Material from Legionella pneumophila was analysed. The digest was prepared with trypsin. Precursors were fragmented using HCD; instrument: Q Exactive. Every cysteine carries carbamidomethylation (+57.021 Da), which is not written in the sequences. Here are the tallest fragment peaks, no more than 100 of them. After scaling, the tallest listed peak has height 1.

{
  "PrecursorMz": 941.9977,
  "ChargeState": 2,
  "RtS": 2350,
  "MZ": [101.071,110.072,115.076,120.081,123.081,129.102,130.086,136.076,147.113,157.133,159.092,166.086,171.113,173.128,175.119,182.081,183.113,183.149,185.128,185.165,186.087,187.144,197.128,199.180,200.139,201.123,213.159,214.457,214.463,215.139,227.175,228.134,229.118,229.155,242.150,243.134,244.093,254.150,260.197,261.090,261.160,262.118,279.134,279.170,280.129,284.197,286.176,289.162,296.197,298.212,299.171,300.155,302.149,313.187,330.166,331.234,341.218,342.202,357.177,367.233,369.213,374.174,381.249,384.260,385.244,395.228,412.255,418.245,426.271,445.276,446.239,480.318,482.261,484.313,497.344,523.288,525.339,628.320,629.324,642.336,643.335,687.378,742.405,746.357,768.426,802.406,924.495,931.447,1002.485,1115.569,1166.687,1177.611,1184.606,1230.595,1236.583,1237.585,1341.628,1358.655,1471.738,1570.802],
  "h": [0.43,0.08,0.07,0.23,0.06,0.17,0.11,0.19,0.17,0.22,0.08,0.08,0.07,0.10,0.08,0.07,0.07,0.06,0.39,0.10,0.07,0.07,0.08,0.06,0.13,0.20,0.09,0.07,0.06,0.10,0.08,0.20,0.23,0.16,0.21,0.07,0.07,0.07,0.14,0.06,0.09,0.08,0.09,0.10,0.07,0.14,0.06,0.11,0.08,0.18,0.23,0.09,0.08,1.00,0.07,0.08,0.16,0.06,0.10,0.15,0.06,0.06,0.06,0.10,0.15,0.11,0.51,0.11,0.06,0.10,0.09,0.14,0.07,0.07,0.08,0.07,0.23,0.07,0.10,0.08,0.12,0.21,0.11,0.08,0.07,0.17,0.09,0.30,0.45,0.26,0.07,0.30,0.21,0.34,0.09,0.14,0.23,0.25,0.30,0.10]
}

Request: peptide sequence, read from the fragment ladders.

The precursor is at m/z 941.9977, its charge is 2+, and its neutral mass is 1881.981 Da.

y series, C-terminal end first, starting from the mass of water plus a proton (19.018):
y1 147.113: +128.095 = K
y2 260.197: +113.084 = L/I
y3 331.234: +71.037 = A
y4 445.276: +114.042 = N
y6 687.378: +242.102 = a gap consistent with N + Q
y7 802.406: +115.028 = D
y8 931.447: +129.041 = possibly E
y9 1002.485: +71.038 = A
y10 1115.569: +113.084 = L/I
y11 1230.595: +115.026 = D
y12 1358.655: +128.060 = Q
y13 1471.738: +113.083 = L/I
y14 1570.802: +99.064 = V
Final y -> MH+: 312.19 = possibly R + R

b ladder, read from the N-terminal end, beginning with a proton (1.007):
b2 185.128: +184.121 = a gap consistent with A + L/I
b3 313.187: +128.059 = Q
b4 412.255: +99.068 = V
b5 525.339: +113.084 = L/I
b7 768.426: +243.087 = a gap consistent with D + Q, or E + N, or G + W

The steps fix [184.121 Da]QVLQDLA[129.041 Da]D[242.102 Da]NALK, where a mass stands for residues that they leave open. Mass does not tell L from I, so L stands for either.

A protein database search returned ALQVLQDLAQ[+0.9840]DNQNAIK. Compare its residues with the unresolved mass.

184.121: AL, 184.121 by calculation
129.041: Q[+0.9840], 129.043 by calculation
242.102: NQ, 242.102 by calculation
Calculated mass 1881.980 Da; observed 1881.981 Da.

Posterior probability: 0.99
Peak labels: b3+ = 313.187, b4+ = 412.255, y9+ = 1002.485, immonium Q = 101.071, b2+ = 185.128, y11+ = 1230.595, y8+ = 931.447, y13+ = 1471.738, y10+ = 1115.569, y12+ = 1358.655, int(NAI) = 299.171, int(DL) = 229.118, y12-NH3+ = 1341.628, b5+ = 525.339, a2+ = 157.133, y6+ = 687.378, int(LQ) = 242.150, int(QV) = 228.134, int(DL-CO) = 201.123, y7+ = 802.406, y1+ = 147.113, y1-H2O+ = 129.102, int(LQV) = 341.218, y2+ = 260.197, int(QV-CO) = 200.139, b4-NH3+ = 395.228, y1-NH3+ = 130.086, y14+ = 1570.802, y4+ = 445.276, int(VL-CO) = 185.165, int(LQD) = 357.177, a4+ = 384.260, int(VL) = 213.159, int(DLA) = 300.155, a5+ = 497.344, y3+ = 331.234, int(QD) = 244.093, int(NA) = 186.087, b7+ = 768.426